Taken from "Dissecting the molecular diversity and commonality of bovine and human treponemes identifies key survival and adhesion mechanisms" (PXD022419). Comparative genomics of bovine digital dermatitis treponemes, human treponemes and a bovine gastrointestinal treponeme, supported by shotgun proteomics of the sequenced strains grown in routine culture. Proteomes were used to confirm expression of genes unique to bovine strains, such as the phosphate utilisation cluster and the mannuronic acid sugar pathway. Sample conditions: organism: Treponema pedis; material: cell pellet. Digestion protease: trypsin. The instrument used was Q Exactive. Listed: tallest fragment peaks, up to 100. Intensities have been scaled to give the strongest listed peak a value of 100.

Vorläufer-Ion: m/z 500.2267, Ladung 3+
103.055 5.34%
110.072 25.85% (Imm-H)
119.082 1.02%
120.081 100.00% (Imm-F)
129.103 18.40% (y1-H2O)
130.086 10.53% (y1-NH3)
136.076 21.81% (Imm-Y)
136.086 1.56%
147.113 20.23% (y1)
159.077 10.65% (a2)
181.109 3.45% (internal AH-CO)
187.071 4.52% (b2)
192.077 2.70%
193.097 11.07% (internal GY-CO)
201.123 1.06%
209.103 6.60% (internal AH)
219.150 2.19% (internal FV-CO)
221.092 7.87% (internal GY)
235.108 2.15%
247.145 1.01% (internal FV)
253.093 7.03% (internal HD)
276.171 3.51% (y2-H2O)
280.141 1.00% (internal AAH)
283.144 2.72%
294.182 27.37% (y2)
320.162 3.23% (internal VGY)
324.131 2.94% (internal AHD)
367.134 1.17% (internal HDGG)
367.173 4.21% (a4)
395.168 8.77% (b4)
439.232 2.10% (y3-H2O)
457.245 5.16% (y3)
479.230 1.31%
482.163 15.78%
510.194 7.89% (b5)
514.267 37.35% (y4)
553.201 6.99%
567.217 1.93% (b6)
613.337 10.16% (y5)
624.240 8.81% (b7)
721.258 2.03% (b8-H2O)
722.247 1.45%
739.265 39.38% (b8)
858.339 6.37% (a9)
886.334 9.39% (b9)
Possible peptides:
1. DAAHDGGDFVGYFK, confident, 99%
Molecular formula: C68H91N17O22
Monoisotopic mass: 1497.6525 Da
Mass error: +3.9 ppm
Explained intensity: 91%
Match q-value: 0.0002
Observed mass: 1497.658 Da